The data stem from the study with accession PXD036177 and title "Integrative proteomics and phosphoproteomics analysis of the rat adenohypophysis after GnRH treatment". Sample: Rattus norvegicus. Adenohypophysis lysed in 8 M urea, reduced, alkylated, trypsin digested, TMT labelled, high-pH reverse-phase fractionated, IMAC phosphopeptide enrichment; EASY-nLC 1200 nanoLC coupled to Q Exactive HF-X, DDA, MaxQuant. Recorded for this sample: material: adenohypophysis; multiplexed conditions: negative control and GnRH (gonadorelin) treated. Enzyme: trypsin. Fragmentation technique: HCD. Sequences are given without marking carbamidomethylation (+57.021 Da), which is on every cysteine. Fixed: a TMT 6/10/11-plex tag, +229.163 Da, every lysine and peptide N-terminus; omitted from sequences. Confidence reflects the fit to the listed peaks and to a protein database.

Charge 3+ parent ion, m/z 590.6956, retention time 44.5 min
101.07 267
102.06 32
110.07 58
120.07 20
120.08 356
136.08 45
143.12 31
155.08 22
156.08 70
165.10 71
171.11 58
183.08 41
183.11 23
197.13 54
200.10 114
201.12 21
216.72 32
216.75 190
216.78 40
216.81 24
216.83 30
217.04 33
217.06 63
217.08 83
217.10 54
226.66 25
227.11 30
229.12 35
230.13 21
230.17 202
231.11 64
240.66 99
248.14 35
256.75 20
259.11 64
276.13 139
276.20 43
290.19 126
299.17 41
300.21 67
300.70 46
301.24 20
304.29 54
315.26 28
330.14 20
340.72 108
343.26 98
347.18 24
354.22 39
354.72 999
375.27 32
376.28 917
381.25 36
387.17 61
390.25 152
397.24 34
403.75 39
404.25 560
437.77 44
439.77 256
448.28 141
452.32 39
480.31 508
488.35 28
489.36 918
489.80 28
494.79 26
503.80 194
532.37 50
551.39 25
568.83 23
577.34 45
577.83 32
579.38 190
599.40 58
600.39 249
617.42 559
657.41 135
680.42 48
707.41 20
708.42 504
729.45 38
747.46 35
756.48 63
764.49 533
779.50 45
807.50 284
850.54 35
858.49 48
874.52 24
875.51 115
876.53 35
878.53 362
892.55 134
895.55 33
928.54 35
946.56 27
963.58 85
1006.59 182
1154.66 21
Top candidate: LHVEVAQFQLK (very strong, 99%)
Modifications: only the fixed ones; Explained intensity: 77%
Fragment assignments: 101.07: imm. Q; 102.06: imm. E; 110.07: imm. H; 120.08: imm. F; 143.12: int(VA-28); 171.11: int(VA); 200.10: int(AQ); 201.12: int(VE-28); 229.12: int(VE); 230.17: whole tag; 240.66: b2(2+); 248.14: int(QF-28); 276.13: int(QF); 290.19: b3(2+); 299.17: int(VAQ); 300.70: y3-17(2+); 315.26: a1; 343.26: b1; 347.18: int(AQF); 354.72: b4(2+); 376.28: y1; 404.25: b5(2+); 439.77: b6(2+); 452.32: a2; 480.31: b2; 489.36: y2; 494.79: b7-18(2+); 503.80: b7(2+); 551.39: a3; 577.34: b8(2+); 579.38: b3; 600.39: y3-17; 617.42: y3; 708.42: b4; 747.46: y4-17; 764.49: y4; 779.50: a5; 807.50: b5; 850.54: a6; 878.53: b6; 892.55: y5; 946.56: y6-17; 963.58: y6; 1006.59: b7